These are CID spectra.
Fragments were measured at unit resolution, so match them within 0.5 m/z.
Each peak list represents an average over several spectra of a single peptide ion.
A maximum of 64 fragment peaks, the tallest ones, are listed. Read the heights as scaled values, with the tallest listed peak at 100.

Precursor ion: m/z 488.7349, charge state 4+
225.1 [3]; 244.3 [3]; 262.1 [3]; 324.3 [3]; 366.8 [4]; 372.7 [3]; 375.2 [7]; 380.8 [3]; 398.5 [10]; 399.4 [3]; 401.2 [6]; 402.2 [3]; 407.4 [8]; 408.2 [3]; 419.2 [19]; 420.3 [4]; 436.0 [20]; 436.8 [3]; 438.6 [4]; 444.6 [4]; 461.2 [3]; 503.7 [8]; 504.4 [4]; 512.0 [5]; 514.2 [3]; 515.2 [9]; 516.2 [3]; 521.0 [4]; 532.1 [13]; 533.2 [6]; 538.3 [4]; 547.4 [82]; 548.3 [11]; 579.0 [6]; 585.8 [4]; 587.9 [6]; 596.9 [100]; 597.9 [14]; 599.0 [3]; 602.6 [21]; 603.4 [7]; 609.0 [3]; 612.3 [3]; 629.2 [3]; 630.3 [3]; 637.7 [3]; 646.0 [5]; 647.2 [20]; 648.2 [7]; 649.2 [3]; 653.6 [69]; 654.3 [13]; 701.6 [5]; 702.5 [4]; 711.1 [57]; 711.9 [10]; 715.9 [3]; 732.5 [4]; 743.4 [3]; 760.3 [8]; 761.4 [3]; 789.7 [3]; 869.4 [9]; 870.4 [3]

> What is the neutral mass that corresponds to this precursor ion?
Evaluating 4 × (m/z − 1.00728) gives 1950.910 Da.

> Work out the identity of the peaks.
262.1	y2
375.2	y3
869.4	y7
503.7	y8 2+
547.4	y9 2+
596.9	y10 2+
398.5	y10 3+
653.6	y11 2+
436.0	y11 3+
711.1	y12 2+
419.2	b4
532.1	b5
647.2	b6
760.3	b7
514.2	b5-H2O
515.2	b5-NH3
629.2	b6-H2O
420.3	b4 isotope
516.2	b5-NH3 isotope
648.2	b6 isotope
761.4	b7 isotope
870.4	y7 isotope

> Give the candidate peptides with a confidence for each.
C[Carbamidomethyl]GSNIDLVSHHEEVLDK - secure, 99%